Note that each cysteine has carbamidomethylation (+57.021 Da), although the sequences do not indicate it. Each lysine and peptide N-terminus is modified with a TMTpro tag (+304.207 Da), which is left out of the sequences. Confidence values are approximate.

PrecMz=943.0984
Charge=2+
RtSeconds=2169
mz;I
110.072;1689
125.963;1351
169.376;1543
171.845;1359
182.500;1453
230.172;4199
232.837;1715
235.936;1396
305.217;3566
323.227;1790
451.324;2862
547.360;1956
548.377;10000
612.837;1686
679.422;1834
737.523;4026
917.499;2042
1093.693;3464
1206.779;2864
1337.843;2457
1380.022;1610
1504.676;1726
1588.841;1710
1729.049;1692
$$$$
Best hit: KINELMPK [near certain]
Precursor error: +7.1 ppm
Explained intensity: 48%
Source protein: Mesencephalic astrocyte-derived neurotrophic factor (Manf, Q9CXI5)
Position in protein: 160-167
Taxon: Mus musculus
Precursor neutral mass: 1884.182 Da
Order taken from the database: I2-E4
Annotated peaks:
305.217: cleaved tag
451.324: y1
548.377: y2
679.422: y3
737.523: b1
1093.693: b4
1206.779: b5

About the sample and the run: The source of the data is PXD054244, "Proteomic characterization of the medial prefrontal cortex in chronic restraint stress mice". The sample under study is from Mus musculus. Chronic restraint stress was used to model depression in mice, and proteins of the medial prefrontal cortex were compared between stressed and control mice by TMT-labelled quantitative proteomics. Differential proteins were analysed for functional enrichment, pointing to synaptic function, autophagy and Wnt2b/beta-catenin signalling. Sample details: material: medial prefrontal cortex. Enzyme: trypsin. Mass spectrometer: Orbitrap Fusion Lumos.